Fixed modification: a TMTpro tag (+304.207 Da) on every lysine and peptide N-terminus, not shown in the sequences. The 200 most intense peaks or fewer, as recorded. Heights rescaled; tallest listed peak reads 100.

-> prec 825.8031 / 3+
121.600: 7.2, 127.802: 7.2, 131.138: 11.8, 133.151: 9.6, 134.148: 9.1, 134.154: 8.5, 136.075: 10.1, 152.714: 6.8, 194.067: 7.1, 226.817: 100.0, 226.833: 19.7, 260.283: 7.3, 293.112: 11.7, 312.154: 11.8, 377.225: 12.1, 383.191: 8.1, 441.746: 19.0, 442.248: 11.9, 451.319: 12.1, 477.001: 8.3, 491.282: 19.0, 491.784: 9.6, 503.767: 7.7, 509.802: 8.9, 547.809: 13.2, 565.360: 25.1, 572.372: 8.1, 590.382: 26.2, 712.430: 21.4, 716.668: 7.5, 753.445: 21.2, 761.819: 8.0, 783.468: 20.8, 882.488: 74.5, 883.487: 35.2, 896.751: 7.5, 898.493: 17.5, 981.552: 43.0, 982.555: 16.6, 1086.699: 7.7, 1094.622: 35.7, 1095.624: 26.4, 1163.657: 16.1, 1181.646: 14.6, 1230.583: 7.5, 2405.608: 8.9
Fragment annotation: 451.32 (y1 +K), 565.36 (y2 +N), 712.43 (y3 +F), 783.47 (y4 +A), 898.49 (y5 +D), 547.81 (y7 2+ +PV), 1181.65 (y8 +S), 590.38 (b3 +ATL), 753.45 (b4 +Y), 882.49 (b5 +E), 981.55 (b6 +V), 572.37 (b3-H2O), 1163.66 (b8-H2O), 293.11 (internal-YE), 312.15 (internal-PVD), 383.19 (internal-PVDA), 136.08 (Y immonium), 131.14 (reporter), 133.15 (reporter), 134.15 (reporter), 134.15 (reporter), 883.49 (b5 isotope), 982.56 (b6 isotope)
Top candidate: ATLYEVISLSPVDAFNK (prob. 99%)
PTMs: only the fixed ones
Calculated monoisotopic mass: 2474.3918 Da
Bond coverage: 11 of 16
Source protein: Uncharacterized protein (Bd0895, Q6MPG0)
Position in protein: 486-502
Precursor neutral mass: 2474.387 Da

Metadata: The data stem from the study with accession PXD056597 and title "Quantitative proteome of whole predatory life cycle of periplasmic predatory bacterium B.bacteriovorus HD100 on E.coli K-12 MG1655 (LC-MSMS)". The sample was sourced from Bdellovibrio bacteriovorus HD100. Experimental condition: strain: HD100 and K-12 MG1655; material: cell pellet; genotype: wild type; medium: Ca/HEPES buffer. Digested with trypsin. The spectra were recorded on Orbitrap Fusion Lumos.